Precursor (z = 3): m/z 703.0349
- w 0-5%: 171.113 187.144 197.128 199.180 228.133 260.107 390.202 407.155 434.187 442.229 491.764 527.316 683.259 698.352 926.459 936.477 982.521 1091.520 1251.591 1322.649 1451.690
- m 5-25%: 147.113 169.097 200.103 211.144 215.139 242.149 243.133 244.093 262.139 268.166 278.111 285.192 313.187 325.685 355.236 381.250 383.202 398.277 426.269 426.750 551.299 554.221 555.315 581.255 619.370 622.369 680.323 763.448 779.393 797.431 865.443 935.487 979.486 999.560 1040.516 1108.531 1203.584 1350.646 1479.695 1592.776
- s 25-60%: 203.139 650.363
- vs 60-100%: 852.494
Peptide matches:
* AAGLLEFYNEFPERPAVIA: 99%
PTMs: none | Monoisotopic mass: 2106.0786 Da | Mass error: +2.0 ppm | Cleavages seen: 9 of 18 | Peptide ends: one end was not made by the enzyme
Labelled peaks: 852.494 y8; 650.363 int(PERPAV); 203.139 y2; 285.192 a4; 313.187 b4; 200.103 b3; 1108.531 b10; 999.560 y9; 555.315 b6; 426.269 b5; 398.277 a5; 268.166 int(PAV); 242.149 int(AGL); 243.133 int(LE); 383.202 int(PER); 355.236 y4-H2O; 426.750 y8^2; 244.093 int(NE); 169.097 int(PA); 554.221 int(EFYN); 215.139 int(LE-CO); 979.486 b9; 278.111 int(YN); 865.443 b8; 381.250 int(PAVI); 390.202 int(LEF); 491.764 y9-NH3^2; 527.316 a6; 171.113 int(GL); 407.155 int(YNE)

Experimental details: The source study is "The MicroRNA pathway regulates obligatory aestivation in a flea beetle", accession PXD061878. Origin (species): Psylliodes chrysocephalus. Conditions of this sample: material: whole body, adult females (pool of 4). The protease here was trypsin. Spectra were acquired by HCD fragmentation; the instrument was Q Exactive.